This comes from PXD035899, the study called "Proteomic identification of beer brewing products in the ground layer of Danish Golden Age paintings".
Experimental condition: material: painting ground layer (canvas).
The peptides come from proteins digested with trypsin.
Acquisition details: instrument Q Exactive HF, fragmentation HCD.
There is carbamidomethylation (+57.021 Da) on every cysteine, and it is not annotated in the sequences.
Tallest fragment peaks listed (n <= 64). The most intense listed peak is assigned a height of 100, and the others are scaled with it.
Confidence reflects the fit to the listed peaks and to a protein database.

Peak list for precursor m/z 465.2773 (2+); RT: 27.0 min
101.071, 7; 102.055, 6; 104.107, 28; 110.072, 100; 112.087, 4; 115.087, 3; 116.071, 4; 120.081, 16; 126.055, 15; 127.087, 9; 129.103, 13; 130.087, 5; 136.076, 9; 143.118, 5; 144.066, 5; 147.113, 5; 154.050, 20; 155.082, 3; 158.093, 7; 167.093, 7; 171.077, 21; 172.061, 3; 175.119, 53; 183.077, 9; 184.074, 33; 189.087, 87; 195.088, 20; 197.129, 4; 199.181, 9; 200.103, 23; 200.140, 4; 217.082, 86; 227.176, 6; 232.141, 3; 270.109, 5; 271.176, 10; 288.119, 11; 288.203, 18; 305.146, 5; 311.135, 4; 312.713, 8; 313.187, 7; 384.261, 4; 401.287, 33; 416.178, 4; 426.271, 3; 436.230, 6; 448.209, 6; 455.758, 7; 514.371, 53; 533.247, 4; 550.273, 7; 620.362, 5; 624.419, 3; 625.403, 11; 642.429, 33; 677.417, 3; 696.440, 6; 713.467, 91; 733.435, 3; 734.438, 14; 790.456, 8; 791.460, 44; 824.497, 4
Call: SEAQIILR, probability 99%
Formula: C40H72N12O13
Monoisotopic mass: 928.5342 Da
Precursor error: +6.3 ppm
Matched intensity: 55%
From protein: NADPH-dependent alpha-keto amide reductase (YDL124W, Q07551)
Position in protein: 239-246
Species: Saccharomyces cerevisiae
What each peak is:
mz,ion
101.071,immonium Q
102.055,immonium E
112.087,immonium R-NH3
158.093,y1-NH3
175.119,y1
189.087,a2
199.181,int. II-CO
200.103,int. AQ
217.082,b2
227.176,int. II
270.109,b3-H2O
271.176,y2-NH3
288.119,b3
288.203,y2
313.187,int. AQI
384.261,y3-NH3
401.287,y3
416.178,b4
426.271,int. AQII
514.371,y4
625.403,y5-NH3
642.429,y5
696.440,y6-NH3
713.467,y6
824.497,y7-H2O